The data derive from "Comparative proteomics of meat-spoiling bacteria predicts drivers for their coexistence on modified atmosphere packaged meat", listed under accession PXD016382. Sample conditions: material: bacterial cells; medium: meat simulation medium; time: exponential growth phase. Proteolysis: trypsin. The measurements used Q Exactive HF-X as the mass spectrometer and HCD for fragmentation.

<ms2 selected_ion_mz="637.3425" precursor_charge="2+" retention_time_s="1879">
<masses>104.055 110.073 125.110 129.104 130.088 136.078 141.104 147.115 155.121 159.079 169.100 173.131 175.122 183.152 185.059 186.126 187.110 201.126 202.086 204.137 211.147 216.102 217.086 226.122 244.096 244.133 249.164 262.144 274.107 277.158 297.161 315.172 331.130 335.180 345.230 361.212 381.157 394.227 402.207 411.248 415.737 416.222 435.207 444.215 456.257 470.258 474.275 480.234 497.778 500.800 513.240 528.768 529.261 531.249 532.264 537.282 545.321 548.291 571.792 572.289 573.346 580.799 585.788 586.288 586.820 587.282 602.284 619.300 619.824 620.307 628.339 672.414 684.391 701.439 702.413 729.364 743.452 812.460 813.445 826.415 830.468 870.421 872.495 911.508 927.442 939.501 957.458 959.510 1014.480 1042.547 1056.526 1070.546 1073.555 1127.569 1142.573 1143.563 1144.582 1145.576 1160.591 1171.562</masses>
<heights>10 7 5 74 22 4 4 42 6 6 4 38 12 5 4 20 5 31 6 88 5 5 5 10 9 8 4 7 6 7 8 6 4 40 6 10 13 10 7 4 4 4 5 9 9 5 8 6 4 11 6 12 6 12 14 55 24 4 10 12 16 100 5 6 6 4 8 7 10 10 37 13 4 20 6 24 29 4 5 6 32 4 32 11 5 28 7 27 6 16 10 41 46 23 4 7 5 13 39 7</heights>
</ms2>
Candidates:
#1 LSNEERPLMGK [0.99]
PTMs: none | Formula: C53H92N16O18S | Calculated monoisotopic mass: 1272.6496 Da | Precursor mass error: +16.3 ppm | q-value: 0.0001 | Source protein: Phenylalanine--tRNA ligase alpha subunit (pheS, A0A1D2K9T7) | Protein positions: 50-60 | Precursor neutral mass: 1272.670 Da
Fragment annotation: 104.055 imm M, 129.104 y1-H2O, 130.088 y1-NH3, 147.115 y1, 173.131 a2, 183.152 internal PL-CO, 186.126 y2-H2O, 187.110 y2-NH3, 201.126 b2, 202.086 internal SN, 204.137 y2, 211.147 internal PL, 216.102 internal NE-CO, 244.096 internal NE, 297.161 b3-H2O, 315.172 b3, 331.130 internal SNE, 335.180 y3, 415.737 y7(2+), 416.222 a4, 444.215 b4, 470.258 b8(2+), 528.768 y9-NH3(2+), 537.282 y9(2+), 545.321 y5, 571.792 y10-H2O(2+), 572.289 y10-NH3(2+), 580.799 y10(2+), 628.339 precursor-H2O(2+), 684.391 y6-NH3, 729.364 b6, 812.460 y7-H2O, 813.445 y7-NH3, 826.415 b7, 830.468 y7, 911.508 a8, 939.501 b8, 959.510 y8, 1042.547 a9, 1056.526 y9-NH3, 1070.546 b9, 1073.555 y9, 1127.569 b10, 1142.573 y10-H2O, 1143.563 y10-NH3, 1160.591 y10